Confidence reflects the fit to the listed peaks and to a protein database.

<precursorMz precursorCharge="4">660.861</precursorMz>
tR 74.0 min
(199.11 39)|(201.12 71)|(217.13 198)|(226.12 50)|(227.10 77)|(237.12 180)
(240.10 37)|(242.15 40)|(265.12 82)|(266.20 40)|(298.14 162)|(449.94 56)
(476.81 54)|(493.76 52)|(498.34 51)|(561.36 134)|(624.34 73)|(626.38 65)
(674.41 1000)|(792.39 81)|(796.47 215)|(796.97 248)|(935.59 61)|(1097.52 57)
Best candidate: TYLDWLEQPFPEAVPSLRPLLR [fairly high]
Elemental formula: C125H190N30O33
Calculated mass: 2639.4112 Da
Bonds covered: 6 of 21
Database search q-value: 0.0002
Source protein: Membrane-bound acylglycerophosphatidylinositol O-acyltransferase MBOAT7 (Mboat7, Q8CHK3)
Residues: 172-193
Order not fixed by the main ion series: T1-Y2, L3-L6, E7-Q8, P9-F10, P11-E12, A13-R18, P19-R22
Matched peaks:
| m/z | ion |
|---|---|
| 498.34 | y4 |
| 561.36 | y10(2+) |
| 674.41 | y12(2+) |
| 449.94 | y12(3+) |
| 796.47 | y14(2+) |
| 265.12 | b2 |
| 792.39 | b6 |
| 237.12 | a2 |
| 199.11 | PE-CO internal |
| 201.12 | SL internal |
| 226.12 | QP internal |
| 227.10 | PE internal |
| 298.14 | PEA internal |
| 796.97 | y14(2+) isotope |

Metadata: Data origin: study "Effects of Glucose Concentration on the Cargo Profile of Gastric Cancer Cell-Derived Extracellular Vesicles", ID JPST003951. The sample was sourced from Mus musculus. The protease used was trypsin. Recorded on Q Exactive.